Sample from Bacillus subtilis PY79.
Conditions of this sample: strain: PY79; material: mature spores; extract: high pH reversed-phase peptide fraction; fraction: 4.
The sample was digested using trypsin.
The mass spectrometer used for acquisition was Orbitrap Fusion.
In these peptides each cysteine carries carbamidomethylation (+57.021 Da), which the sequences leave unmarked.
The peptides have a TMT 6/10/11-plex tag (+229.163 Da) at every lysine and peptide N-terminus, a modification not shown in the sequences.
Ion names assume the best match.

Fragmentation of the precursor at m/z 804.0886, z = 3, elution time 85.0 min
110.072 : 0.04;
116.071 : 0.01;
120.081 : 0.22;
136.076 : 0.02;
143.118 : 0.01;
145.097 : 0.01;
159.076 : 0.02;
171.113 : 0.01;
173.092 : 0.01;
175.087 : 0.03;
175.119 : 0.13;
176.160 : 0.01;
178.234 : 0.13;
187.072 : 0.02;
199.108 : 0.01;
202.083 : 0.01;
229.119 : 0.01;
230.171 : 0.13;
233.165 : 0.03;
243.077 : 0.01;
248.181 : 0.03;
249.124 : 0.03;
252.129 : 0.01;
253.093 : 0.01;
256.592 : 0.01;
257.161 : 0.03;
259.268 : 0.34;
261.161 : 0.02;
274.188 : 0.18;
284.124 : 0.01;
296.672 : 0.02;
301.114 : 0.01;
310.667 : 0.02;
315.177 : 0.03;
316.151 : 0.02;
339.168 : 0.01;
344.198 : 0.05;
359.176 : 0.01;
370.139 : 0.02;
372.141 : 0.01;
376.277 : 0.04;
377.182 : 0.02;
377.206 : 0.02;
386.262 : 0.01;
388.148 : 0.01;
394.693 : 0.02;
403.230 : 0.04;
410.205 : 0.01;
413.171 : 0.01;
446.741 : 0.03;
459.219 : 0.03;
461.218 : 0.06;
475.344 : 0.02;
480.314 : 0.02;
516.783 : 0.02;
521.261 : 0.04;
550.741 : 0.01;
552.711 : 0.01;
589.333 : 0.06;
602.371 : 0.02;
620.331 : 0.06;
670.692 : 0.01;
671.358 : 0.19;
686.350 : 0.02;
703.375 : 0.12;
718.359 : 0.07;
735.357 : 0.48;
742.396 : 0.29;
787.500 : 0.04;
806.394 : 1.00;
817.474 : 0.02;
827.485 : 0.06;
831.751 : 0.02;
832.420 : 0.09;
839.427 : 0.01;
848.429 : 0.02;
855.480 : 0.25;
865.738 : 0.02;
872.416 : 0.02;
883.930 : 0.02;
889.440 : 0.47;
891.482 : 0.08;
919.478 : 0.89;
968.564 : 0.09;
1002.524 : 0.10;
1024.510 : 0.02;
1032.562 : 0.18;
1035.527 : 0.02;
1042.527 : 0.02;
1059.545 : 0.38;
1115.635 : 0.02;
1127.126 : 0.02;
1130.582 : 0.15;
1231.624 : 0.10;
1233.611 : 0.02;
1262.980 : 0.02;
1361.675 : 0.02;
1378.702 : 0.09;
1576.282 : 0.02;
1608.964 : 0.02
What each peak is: 175.119 y1 | 274.188 y2 | 403.230 y3 | 589.333 y5 | 703.375 y6 | 832.420 y7 | 889.440 y8 | 1002.524 y9 | 1059.545 y10 | 1130.582 y11 | 1231.624 y12 | 1378.702 y13 | 377.206 b1 | 521.261 b3 | 620.331 b4 | 735.357 b5 | 806.394 b6 | 919.478 b7 | 1032.562 b8 | 257.161 y2-NH3 | 686.350 y6-NH3 | 872.416 y8-NH3 | 1042.527 y10-NH3 | 1361.675 y13-NH3 | 671.358 b5-CH4SO | 742.396 b6-CH4SO | 855.480 b7-CH4SO | 968.564 b8-CH4SO | 1115.635 b9-CH4SO | 891.482 a7 | 143.118 GI-CO internal | 145.097 TA-CO internal | 159.076 DA-CO internal | 171.113 GI internal | 173.092 TA internal | 187.072 DA internal | 202.083 NS internal | 229.119 VE internal | 233.165 IF-CO internal | 249.124 FT internal | 261.161 IF internal | 301.114 GEN internal | 316.151 SVE internal | 377.182 FTAG internal | 388.148 GENS internal | 120.081 immonium F | 230.171 whole tag
Peptide candidates:
#1 M(ox)SGVDAIIFTAGIGENSVEVR (prob. 99%)
Molecular formula: C101[13C]4H173N26[15N]O35S | Theoretical neutral mass: 2409.2413 Da | Bonds covered: 18 of 20 | Protein match: Acetate kinase (ackA, P37877)